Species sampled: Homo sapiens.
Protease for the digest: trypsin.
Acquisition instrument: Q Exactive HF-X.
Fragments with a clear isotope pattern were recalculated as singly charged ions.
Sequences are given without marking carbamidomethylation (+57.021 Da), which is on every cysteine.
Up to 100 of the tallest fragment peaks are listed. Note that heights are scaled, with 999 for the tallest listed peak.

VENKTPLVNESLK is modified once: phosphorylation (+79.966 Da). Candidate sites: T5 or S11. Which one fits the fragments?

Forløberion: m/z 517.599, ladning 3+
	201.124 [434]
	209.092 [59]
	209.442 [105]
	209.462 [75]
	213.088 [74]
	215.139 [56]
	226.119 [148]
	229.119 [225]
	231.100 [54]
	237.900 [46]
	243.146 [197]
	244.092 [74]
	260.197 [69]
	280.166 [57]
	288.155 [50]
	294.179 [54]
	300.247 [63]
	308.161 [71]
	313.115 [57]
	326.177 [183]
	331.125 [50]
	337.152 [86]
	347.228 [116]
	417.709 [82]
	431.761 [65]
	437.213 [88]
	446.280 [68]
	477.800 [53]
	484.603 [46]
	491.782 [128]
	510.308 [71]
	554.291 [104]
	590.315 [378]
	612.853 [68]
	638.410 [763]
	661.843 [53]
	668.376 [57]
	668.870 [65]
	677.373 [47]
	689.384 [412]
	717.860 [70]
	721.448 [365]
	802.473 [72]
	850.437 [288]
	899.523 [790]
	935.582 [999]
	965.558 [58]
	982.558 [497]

T5 bears the modification, and the peptide is VENKT(ph)PLVNESLK. The assignment to T5 agrees with y5 at 590.315, y6 at 689.384 and y8 at 899.523, while the assignment to S11 does not.

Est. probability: 0.99
Peak identities:
ion	m/z
a2	201.124
b2	229.119
int NK	243.146
int EN	244.092
y2	260.197
int NES-H2O	313.115
b6-H3PO4^2+	326.177
int NES	331.125
y3	347.228
y9-H3PO4^2+	491.782
b5-H3PO4	554.291
y5	590.315
y11-H3PO4^2+	612.853
y11^2+	661.843
y12-H3PO4^2+	677.373
y6	689.384
y7	802.473
y8	899.523
y9-H3PO4	982.558